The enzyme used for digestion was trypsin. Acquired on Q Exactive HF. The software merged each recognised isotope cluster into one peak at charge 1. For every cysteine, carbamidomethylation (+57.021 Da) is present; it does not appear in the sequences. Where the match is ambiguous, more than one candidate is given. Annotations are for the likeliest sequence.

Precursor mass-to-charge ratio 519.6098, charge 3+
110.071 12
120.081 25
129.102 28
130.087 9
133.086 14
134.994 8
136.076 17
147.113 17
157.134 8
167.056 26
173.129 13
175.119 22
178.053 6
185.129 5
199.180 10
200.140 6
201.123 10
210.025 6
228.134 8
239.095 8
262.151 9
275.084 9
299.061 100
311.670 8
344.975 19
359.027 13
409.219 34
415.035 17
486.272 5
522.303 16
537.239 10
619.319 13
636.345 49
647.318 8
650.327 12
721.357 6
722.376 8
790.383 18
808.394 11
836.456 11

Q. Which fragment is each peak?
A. imm H (110.071); imm F (120.081); a2 (129.102); internal-LA-CO (157.134); internal-SL-CO (173.129); y1 (175.119); internal-LA (185.129); internal-LN-CO (200.140); internal-SL (201.123); internal-LN (228.134); y2 (262.151); y3 (409.219); y4 (522.303); b5 (537.239); y5-NH3 (619.319); y5 (636.345); b6 (650.327); b7 (721.357); b8-H2O (790.383); b8 (808.394); y7 (836.456)

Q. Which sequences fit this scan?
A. VGHNELASLNLFSR (confidence 99%)

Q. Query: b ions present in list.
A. b5, b6, b7 and b8.

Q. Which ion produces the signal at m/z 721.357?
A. The peak at m/z 721.357 is the ion b7, which here means the first 7 residues (VGHNELA), charge 1+.

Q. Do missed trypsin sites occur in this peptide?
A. Zero missed sites.

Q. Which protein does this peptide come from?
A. Inactive alanine aminotransferase (ALT2, P52892, Saccharomyces cerevisiae), residues 103 to 116.